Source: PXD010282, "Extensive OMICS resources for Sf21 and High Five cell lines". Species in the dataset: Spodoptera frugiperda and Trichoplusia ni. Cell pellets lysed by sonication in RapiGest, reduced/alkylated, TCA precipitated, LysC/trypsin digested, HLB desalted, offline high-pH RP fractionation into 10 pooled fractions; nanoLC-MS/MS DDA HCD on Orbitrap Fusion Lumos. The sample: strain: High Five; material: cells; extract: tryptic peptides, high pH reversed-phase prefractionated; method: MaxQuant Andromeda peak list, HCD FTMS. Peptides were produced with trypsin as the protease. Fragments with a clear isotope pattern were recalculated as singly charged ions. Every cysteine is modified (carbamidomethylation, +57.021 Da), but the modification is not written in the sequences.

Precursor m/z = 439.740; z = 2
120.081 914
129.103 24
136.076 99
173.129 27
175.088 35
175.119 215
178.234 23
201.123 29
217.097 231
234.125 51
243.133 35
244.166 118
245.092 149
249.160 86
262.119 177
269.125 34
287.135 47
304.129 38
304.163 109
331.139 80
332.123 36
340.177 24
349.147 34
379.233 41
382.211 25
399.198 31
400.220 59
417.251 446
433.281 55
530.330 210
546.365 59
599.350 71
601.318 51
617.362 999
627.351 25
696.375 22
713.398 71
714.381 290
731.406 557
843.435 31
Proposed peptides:
1. FNSLLER, 99%
Calculated monoisotopic mass: 877.4658 Da | Share of listed intensity explained: 74% | Cleavages seen: 5 of 6 | Neutral mass: 877.465 Da | Order taken from the database: none
Peak annotations:
* 120.081 = immonium F
* 173.129 = internal SL-CO
* 175.119 = y1
* 201.123 = internal SL
* 234.125 = a2
* 243.133 = internal LE
* 245.092 = b2-NH3
* 262.119 = b2
* 287.135 = y2-NH3
* 304.163 = y2
* 331.139 = b3-H2O
* 332.123 = b3-NH3
* 349.147 = b3
* 400.220 = y3-NH3
* 530.330 = y4
* 599.350 = y5-H2O
* 617.362 = y5
* 713.398 = y6-H2O
* 714.381 = y6-NH3
* 731.406 = y6